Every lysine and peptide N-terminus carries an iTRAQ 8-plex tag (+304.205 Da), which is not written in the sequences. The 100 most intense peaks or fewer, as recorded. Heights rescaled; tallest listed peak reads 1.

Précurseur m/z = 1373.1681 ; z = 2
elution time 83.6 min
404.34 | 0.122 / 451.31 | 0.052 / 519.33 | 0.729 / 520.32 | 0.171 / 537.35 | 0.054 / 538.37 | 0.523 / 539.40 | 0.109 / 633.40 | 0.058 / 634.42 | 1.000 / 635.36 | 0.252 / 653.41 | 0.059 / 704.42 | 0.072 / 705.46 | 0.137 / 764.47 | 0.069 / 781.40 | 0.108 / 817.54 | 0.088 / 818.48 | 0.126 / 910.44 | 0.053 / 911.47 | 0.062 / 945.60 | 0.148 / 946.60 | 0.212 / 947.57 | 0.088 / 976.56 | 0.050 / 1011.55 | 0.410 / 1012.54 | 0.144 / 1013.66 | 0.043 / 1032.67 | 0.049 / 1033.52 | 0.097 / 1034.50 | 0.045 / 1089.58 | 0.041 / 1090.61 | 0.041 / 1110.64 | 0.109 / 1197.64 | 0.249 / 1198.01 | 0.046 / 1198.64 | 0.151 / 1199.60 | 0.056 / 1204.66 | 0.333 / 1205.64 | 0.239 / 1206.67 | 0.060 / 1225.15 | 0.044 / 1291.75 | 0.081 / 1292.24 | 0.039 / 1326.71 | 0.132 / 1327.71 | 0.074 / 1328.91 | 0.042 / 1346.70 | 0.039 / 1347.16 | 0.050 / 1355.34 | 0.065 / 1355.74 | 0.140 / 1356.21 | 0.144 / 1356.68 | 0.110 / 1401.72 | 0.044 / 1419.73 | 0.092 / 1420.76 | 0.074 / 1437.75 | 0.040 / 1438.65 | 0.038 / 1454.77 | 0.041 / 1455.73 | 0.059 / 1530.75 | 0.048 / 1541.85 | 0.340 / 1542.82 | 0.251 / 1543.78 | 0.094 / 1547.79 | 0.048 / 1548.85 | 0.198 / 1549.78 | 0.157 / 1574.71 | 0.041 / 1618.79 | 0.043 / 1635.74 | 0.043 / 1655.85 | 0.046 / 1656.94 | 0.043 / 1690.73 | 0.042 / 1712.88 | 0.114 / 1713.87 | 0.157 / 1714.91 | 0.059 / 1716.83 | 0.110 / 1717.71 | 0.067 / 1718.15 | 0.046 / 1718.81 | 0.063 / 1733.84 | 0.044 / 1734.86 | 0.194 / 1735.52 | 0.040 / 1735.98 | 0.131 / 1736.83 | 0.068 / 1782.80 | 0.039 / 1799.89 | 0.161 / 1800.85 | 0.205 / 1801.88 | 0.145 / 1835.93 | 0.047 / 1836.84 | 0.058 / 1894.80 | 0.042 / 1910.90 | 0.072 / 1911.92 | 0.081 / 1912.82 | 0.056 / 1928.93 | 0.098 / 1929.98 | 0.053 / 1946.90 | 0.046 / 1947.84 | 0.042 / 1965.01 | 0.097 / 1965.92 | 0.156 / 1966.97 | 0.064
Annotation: b1 = 404.34; y1 = 451.31; b2 = 519.33; y2 = 538.37; y2 13C = 539.40; b3 = 633.40; y3 = 653.41; b4 = 704.42; y4-NH3 = 764.47; y4 = 781.40; b5 = 817.54; y5 = 910.44; b6 = 945.60; y6 = 1011.55; y6 13C = 1012.54; b7 = 1032.67; b8 = 1089.58; y7 = 1110.64; y8 = 1197.64; b9 = 1204.66; b9 13C = 1205.64; b10 = 1291.75; y9 = 1326.71; y9 13C = 1327.71; b11-H2O = 1401.72; b11 = 1419.73; b11 13C = 1420.76; y10-NH3 = 1437.75; y10-NH3 13C = 1438.65; y10 = 1454.77; b12-H2O = 1530.75; y11 = 1541.85; y11 13C = 1542.82; b12 = 1548.85; b12 13C = 1549.78; b13-NH3 = 1618.79; b13 = 1635.74; y13 = 1713.87; y13 13C = 1714.91; b14-H2O = 1716.83; b14-H2O 13C = 1717.71; b14 = 1734.86; y14-H2O = 1782.80; y14 = 1800.85; y14 13C = 1801.88; b15 = 1835.93; b15 13C = 1836.84; y15-H2O = 1910.90; y15 = 1928.93; y15 13C = 1929.98; b16-H2O = 1946.90; b16 = 1965.01
Proposed peptide: VDNALQSGN[+0.9840]SQESVTEQDSK
Posterior probability: 0.55
Next best: VDNALQ[+0.9840]SGNSQESVTEQDSK (confidence 0.20); VDN[+0.9840]ALQSGNSQESVTEQDSK (confidence 0.10)
Localization is not certain.

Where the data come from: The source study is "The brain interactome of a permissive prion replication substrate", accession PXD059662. The sample was sourced from Mus musculus. Digestion of the proteins employed trypsin. Setup: Orbitrap Fusion, CID. Low-resolution MS/MS; allow 0.5 m/z on fragment masses.